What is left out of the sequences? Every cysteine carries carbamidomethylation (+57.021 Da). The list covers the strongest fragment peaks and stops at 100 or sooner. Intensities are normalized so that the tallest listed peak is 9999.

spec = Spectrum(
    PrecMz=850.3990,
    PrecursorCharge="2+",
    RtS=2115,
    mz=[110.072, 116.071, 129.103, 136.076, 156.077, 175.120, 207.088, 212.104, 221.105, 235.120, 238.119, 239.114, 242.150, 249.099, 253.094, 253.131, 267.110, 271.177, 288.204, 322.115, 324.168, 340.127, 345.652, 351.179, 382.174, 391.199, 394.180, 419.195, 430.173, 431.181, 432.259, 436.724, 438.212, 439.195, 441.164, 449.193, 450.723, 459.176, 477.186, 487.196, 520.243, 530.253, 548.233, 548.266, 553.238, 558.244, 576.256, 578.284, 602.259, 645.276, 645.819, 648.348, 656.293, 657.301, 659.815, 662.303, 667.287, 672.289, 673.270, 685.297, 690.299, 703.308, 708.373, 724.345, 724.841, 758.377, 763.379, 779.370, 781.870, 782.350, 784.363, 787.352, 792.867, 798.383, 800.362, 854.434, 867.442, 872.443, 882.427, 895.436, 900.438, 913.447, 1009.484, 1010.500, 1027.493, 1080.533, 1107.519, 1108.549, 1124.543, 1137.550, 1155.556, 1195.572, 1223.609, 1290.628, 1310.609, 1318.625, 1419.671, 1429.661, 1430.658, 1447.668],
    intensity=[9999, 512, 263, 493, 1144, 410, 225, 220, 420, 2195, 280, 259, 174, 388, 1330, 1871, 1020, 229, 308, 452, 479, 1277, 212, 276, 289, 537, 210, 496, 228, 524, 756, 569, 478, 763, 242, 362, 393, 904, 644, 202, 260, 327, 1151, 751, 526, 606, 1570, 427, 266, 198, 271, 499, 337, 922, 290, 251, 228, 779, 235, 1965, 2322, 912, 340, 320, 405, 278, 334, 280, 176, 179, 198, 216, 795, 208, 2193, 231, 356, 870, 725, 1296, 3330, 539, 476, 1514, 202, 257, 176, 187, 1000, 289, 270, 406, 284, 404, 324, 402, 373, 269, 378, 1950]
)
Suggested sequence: HN(+0.98)SHVNPLPTGYEHP 99%
Chemical formula: C75H106N22O24 | Calculated monoisotopic mass: 1698.7750 Da | Error: +4.9 ppm | Matched intensity: 78% | Backbone bonds with an ion: 14 of 14 | Species: Homo sapiens | Residues whose order the peaks leave open: none
Ion assignments: {"116.071": "y1", "253.131": "y2", "382.174": "y3", "602.259": "y5", "703.308": "y6", "800.362": "y7", "913.447": "y8", "1010.500": "y9", "1124.543": "y10", "1223.609": "y11", "781.870": "y14++", "253.094": "b2", "340.127": "b3", "477.186": "b4", "576.256": "b5", "690.299": "b6", "787.352": "b7", "394.180": "b7++", "900.438": "b8", "450.723": "b8++", "1155.556": "b11", "578.284": "b11++", "1318.625": "b12", "659.815": "b12++", "1447.668": "b13", "724.345": "b13++", "792.867": "b14++", "235.120": "y2-H2O", "685.297": "y6-H2O", "782.350": "y7-H2O", "895.436": "y8-H2O", "1107.519": "y10-NH3", "322.115": "b3-H2O", "459.176": "b4-H2O", "558.244": "b5-H2O", "672.289": "b6-H2O", "673.270": "b6-NH3", "882.427": "b8-H2O", "1080.533": "b10-H2O", "1137.550": "b11-H2O", "1429.661": "b13-H2O", "449.193": "a4", "662.303": "a6", "872.443": "a8", "1290.628": "a12", "1419.671": "a13", "212.104": "internal NP", "239.114": "internal EH-CO", "249.099": "internal EH-H2O", "267.110": "internal EH", "324.168": "internal SHV", "351.179": "internal HVN", "419.195": "internal PTGY", "430.173": "internal YEH", "438.212": "internal SHVN", "439.195": "internal N(+0.98)SHV", "487.196": "internal GYEH", "110.072": "immonium H", "136.076": "immonium Y", "724.841": "b13++ isotope", "1430.658": "b13-H2O isotope"}

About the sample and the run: This sample is of Homo sapiens origin. Experimental condition: clinical group: histologically normal; time: adult; material: heart; extract: basic reversed-phase peptide fractionation; method: basic reversed-phase fractionation, LTQ Orbitrap Velos; fraction: 22. These are HCD spectra.